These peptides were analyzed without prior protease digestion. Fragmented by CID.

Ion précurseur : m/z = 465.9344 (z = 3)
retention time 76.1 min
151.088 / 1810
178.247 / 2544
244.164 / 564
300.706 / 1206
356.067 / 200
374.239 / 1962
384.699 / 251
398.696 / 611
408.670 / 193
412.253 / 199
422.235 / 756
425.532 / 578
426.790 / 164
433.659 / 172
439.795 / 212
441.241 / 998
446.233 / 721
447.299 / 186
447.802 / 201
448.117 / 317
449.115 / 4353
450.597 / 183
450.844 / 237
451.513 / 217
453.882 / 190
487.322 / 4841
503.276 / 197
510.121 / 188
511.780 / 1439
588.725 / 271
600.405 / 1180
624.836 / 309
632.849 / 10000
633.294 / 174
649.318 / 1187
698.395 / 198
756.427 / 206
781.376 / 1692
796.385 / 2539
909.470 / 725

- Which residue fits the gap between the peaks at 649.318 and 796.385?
  The peaks are 147.067 apart, matching phenylalanine (F) with residue mass 147.068.

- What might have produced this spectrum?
  1) KYLDEFLLNKI, probability 99%

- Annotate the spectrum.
  y4 2+ = 244.164, y5 2+ = 300.706, y3 = 374.239, b6 2+ = 398.696, b7-H2O 2+ = 446.233, y4 = 487.322, b8 2+ = 511.780, y5 = 600.405, b10 2+ = 632.849, b5 = 649.318, prec 2+ = 698.395, b6 = 796.385, b7 = 909.470